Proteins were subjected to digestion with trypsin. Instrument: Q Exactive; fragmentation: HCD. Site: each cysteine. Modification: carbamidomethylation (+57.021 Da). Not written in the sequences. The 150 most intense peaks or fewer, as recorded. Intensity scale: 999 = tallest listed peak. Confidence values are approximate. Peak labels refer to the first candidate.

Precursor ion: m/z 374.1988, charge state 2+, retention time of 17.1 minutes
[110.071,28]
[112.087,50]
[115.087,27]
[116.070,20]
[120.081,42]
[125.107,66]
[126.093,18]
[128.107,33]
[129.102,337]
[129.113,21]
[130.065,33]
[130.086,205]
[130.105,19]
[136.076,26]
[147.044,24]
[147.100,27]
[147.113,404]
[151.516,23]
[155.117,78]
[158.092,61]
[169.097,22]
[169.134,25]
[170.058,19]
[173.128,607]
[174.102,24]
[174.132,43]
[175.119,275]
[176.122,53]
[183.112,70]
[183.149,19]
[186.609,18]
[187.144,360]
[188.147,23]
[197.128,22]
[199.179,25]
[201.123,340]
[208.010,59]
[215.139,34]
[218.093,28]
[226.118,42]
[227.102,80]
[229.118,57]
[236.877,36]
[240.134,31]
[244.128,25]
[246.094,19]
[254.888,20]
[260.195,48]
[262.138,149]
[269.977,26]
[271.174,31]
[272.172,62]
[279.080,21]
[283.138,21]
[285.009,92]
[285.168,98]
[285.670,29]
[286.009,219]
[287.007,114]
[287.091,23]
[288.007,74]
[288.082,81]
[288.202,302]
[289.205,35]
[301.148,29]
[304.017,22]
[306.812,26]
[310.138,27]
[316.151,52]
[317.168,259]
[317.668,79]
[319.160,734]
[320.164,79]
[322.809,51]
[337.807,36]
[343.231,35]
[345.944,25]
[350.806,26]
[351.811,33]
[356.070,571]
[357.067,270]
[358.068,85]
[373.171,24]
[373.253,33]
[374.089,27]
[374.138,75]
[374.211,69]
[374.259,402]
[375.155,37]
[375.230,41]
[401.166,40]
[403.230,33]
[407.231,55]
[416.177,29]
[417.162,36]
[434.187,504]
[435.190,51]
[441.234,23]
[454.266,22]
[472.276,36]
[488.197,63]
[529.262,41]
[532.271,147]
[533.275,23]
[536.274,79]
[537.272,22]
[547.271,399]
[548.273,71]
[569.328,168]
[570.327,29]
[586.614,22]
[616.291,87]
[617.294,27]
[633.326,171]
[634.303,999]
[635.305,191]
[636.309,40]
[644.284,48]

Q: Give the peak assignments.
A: 634.303 = y(6), 319.160 = y(3), 173.128 = a(2), 434.187 = y(4), 147.113 = y(1), 547.271 = y(5), 201.123 = b(2), 129.102 = y(1)-H2O, 130.086 = y(1)-NH3, 635.305 = y(6) M+1, 262.138 = y(2), 616.291 = y(6)-H2O, 288.082 = int DGD, 320.164 = y(3) M+1, 548.273 = y(5) M+1, 183.112 = b(2)-H2O, 229.118 = int LD, 316.151 = int SLD, 435.190 = y(4) M+1, 174.132 = a(2) M+1, 529.262 = y(5)-H2O, 401.166 = int LDGD, 636.309 = y(6) M+2, 417.162 = y(4)-NH3, 416.177 = y(4)-H2O, 301.148 = y(3)-H2O, 617.294 = y(6)-H2O M+1, 244.128 = y(2)-H2O, 373.171 = int SLDG

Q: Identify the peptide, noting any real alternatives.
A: LSLDGDK - very strong

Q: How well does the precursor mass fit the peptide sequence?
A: Theory gives m/z 374.1978; the error is then +2.7 ppm.

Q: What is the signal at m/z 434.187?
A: You are looking at y(4) at m/z 434.187, which corresponds to the last 4 residues (DGDK), charge 1+.

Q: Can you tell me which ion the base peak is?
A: Peak at m/z 634.303, assigned y(6): the last 6 residues (SLDGDK), charge 1+.

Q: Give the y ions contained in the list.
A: y1, y2, y3, y4, y5 and y6.